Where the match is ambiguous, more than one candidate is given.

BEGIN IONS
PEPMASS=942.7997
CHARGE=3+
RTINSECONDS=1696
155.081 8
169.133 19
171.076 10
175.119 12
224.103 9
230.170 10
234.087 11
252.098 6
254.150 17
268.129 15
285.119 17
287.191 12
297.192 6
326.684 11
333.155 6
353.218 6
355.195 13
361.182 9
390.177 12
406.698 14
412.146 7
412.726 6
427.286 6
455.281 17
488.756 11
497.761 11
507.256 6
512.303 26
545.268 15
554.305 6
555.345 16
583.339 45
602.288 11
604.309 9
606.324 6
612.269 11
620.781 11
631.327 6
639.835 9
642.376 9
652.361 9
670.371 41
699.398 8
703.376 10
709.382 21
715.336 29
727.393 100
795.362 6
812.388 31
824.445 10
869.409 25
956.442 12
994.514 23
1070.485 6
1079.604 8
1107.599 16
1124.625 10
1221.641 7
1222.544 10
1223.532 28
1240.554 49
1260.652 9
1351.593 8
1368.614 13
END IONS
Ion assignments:
b7 727.393
b5 583.339
b6 670.371
y8 812.388
y7 715.336
b4 512.303
y9 869.409
b10 994.514
b7-H2O 709.382
b3 455.281
internal-GPV 254.150
b11 1107.599
a5 555.345
internal-GPP(ox) 268.129
y5 545.268
y8++ 406.698
b1 287.191
y1 175.119
y10 956.442
y6 602.288
internal-P(ox)G 171.076
b8 824.445
intact tag 230.170
a6 642.376
b6-H2O 652.361
b13-H2O 1260.652
y3 361.182
a11 1079.604
internal-GP 155.081
a7 699.398
b12 1221.641
y11 1070.485
a3 427.286
y8-NH3 795.362
Proposed peptide: (tmt)-GPAGASGPP(ox)GLNGPVGAPGNSGPP(ox)GPSGER
How sure: 0.35
Measured neutral mass: 2825.377 Da

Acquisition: The origin of the sample is Haliotis discus hannai. Experimental condition: run type: fraction series; material: cerebral ganglion; time of day: 00:00 (group D) and 12:00 (group L) mixed in TMT set. Digestion of the proteins employed trypsin. How were the spectra acquired? On LTQ FT, using HCD.